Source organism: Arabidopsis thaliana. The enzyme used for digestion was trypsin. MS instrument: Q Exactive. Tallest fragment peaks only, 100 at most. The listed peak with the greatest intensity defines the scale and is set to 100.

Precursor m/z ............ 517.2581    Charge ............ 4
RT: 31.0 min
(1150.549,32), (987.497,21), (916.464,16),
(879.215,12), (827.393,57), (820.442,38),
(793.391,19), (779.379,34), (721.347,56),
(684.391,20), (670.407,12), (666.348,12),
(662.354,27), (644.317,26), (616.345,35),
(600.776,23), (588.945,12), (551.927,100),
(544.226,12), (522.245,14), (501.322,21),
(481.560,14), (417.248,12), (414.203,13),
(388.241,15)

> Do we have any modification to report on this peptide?
Nope.

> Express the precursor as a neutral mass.
The expression (m/z − 1.00728) × 4 evaluates to 2065.003 Da.

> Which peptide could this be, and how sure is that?
LLGEPDGPHYAHYDLVGGR (99%)

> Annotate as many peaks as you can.
y5 (501.322) | y6 (616.345) | y9 (987.497) | y13²⁺ (721.347) | y15²⁺ (827.393) | y15³⁺ (551.927) | b8 (779.379) | b9 (916.464) | b11 (1150.549) | b12²⁺ (644.317)

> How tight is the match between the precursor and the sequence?
m/z calculated: 517.2577. Resulting error: +0.8 ppm.

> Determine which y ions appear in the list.
y5, y6, y9, y13 and y15.

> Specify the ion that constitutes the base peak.
The identity of the m/z 551.927 peak is y15³⁺: the last 15 residues (PDGPHYAHYDLVGGR), charge 3+.